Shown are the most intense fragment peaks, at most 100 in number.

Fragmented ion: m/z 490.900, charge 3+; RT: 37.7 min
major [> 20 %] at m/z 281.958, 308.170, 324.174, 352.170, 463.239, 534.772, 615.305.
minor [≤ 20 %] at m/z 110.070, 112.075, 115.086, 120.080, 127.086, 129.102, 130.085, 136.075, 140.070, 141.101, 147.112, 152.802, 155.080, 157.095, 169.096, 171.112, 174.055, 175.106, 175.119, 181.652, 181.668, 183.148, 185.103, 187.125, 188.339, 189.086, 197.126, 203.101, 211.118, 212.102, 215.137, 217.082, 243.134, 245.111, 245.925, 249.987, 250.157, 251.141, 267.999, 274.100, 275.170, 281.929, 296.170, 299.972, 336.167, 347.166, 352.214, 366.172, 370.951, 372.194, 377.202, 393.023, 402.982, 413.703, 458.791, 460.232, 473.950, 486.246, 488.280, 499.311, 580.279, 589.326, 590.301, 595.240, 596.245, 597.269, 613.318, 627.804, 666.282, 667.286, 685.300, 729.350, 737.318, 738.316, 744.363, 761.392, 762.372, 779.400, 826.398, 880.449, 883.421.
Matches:
- TDGEPLDEDARPR: 65%
Measured neutral mass: 1469.678 Da
Peak assignments:
y1: 175.12
y4: 499.31
y4++: 250.16
y6++: 372.19
y8++: 486.25
y9++: 534.77
y11++: 627.80
b2: 217.08
b3: 274.10
y10-H2O++: 590.30
a2: 189.09

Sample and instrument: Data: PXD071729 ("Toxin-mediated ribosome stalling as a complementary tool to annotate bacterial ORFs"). Sample origin: Mycobacterium tuberculosis H37Rv. For digestion, trypsin was used. The spectra were recorded on Orbitrap Eclipse.